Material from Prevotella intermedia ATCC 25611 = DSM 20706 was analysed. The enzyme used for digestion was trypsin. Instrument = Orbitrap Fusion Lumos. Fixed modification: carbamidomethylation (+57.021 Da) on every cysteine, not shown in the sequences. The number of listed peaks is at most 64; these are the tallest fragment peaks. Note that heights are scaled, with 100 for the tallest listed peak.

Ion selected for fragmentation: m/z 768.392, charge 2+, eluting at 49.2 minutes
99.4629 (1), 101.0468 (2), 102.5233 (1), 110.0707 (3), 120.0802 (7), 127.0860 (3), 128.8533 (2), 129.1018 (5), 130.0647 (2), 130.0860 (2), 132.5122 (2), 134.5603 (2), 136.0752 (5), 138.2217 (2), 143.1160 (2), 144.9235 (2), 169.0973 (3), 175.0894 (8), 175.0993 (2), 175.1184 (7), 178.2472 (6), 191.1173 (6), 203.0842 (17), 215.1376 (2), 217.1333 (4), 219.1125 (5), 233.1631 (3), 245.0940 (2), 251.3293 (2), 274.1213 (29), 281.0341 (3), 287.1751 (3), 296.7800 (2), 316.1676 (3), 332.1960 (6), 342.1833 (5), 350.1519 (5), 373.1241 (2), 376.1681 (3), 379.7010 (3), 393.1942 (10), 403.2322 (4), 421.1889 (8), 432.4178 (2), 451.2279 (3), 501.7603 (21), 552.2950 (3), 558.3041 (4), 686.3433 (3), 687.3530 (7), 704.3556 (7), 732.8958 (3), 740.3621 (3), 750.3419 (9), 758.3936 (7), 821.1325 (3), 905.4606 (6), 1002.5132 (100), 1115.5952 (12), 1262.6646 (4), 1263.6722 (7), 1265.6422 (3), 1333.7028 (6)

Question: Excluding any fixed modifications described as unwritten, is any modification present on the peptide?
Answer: Modifications to report: none.

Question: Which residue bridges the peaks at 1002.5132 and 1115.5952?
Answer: Spacing 113.0820 -> leucine or isoleucine (L/I), residue mass 113.0841.

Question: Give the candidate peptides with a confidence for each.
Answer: AMAFLPFAHVFER
Match probability: 99%

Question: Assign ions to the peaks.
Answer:
  110.0707 imm. H
  120.0802 imm. F
  175.0894 a2
  175.1184 y1
  191.1173 internal AF-28
  203.0842 b2
  219.1125 internal AF
  274.1213 b3
  316.1676 internal PFA
  332.1960 internal AFL
  350.1519 internal MAF
  379.7010 y6^2+
  393.1942 a4
  421.1889 b4
  451.2279 y3
  501.7603 y8^2+
  552.2950 internal PFAHV
  558.3041 y9^2+
  687.3530 y5
  758.3936 y6
  905.4606 y7
  1002.5132 y8
  1115.5952 y9
  1262.6646 y10
  1333.7028 y11

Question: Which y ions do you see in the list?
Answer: y1, y3, y5, y6, y7, y8, y9, y10 and y11.

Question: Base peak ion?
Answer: Identity of m/z 1002.5132: y8 - the last 8 residues (PFAHVFER), charge 1+.

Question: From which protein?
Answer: Long-chain fatty acid--CoA ligase (CTI18_02570, A0A2G8IA38), residues 225 to 237 (shared; other genes: 12).

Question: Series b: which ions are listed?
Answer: b2, b3 and b4.